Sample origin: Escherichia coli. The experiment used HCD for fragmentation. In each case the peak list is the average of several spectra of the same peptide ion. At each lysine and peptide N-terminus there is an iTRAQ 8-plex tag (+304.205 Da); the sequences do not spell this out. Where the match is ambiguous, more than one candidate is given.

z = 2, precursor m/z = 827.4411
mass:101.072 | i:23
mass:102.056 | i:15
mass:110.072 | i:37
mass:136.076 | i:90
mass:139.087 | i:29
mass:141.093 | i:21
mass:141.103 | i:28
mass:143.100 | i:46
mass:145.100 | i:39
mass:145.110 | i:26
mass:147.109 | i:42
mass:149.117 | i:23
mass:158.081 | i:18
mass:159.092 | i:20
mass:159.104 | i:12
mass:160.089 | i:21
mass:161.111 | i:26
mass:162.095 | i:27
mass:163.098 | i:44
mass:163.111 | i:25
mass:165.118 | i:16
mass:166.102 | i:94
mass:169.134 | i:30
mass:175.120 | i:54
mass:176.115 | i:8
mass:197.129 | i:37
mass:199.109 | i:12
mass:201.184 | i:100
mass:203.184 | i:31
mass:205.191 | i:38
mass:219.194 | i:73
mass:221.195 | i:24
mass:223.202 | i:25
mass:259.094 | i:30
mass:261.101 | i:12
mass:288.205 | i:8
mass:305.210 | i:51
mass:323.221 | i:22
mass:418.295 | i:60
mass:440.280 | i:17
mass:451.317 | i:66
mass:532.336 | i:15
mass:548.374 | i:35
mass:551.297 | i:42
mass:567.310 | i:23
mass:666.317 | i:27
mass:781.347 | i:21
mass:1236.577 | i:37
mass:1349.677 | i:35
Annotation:
m/z 175.120: y1
m/z 551.297: y4
m/z 666.317: y5
m/z 781.347: y6
m/z 1236.577: y10
m/z 418.295: b1
m/z 532.336: b2
m/z 101.072: Imm-Q
m/z 305.210: cleaved tag
Best candidate: INLLDDN(+0.98)QFTR (very strong)
Modifications: deamidation on N7; Chemical formula: C65[13C]7H116N19[15N]O24; Share of listed intensity explained: 20%; Bond coverage: 6 of 10; Protein's organism: Escherichia coli; Stretches of unproven order: L3-D5, Q8-T10